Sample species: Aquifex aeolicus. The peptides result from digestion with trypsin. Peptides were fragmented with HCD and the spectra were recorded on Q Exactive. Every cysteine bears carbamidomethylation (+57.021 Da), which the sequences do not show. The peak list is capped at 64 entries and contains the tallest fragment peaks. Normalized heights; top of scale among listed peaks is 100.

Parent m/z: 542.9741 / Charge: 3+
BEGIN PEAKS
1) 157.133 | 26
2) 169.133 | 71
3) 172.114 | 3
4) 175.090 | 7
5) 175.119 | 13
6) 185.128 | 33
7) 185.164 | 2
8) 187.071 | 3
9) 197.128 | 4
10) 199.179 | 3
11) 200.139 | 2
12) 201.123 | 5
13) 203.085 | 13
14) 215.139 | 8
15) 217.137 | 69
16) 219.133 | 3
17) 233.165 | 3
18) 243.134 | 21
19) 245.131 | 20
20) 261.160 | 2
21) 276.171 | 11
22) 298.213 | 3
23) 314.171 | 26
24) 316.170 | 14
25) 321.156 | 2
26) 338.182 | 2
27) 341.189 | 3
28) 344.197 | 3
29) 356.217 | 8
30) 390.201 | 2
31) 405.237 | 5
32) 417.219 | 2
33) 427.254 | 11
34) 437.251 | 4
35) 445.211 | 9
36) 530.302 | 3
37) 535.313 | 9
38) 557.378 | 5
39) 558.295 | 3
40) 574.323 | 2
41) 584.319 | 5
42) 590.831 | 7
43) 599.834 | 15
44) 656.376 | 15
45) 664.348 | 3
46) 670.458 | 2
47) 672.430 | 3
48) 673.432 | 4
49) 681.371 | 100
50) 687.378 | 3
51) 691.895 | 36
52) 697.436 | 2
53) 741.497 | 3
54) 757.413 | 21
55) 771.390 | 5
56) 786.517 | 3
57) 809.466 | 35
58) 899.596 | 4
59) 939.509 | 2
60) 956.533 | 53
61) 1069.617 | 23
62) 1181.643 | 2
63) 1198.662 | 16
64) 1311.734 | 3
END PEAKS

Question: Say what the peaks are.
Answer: 157.133 (int(AL-CO)), 175.090 (int(MA-CO)), 175.119 (y1), 185.128 (int(AL)), 203.085 (int(MA)), 215.139 (int(LE-CO)), 217.137 (a2), 233.165 (int(LF-CO)), 243.134 (int(LE)), 245.131 (b2), 261.160 (int(LF)), 276.171 (int(FK)), 314.171 (int(ALE)), 316.170 (b3), 321.156 (y2-NH3), 338.182 (y2), 341.189 (y5++), 344.197 (int(PFV)), 356.217 (int(LEL)), 390.201 (int(ELF)), 405.237 (y6++), 427.254 (int(ALEL)), 437.251 (y3), 445.211 (int(MALE)), 530.302 (a5), 535.313 (y8++), 558.295 (b5), 584.319 (y4), 590.831 (y9-H2O++), 599.834 (y9++), 656.376 (y10++), 664.348 (y5-NH3), 681.371 (y5), 691.895 (y11++), 757.413 (y12++), 809.466 (y6), 939.509 (y7-NH3), 956.533 (y7), 1069.617 (y8), 1181.643 (y9-NH3), 1198.662 (y9), 1311.734 (y10)

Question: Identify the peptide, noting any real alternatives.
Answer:
1. IMALELFKPFVYR, confident, 99%

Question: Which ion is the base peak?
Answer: What appears at m/z 681.371 is y5, namely the last 5 residues (PFVYR), charge 1+.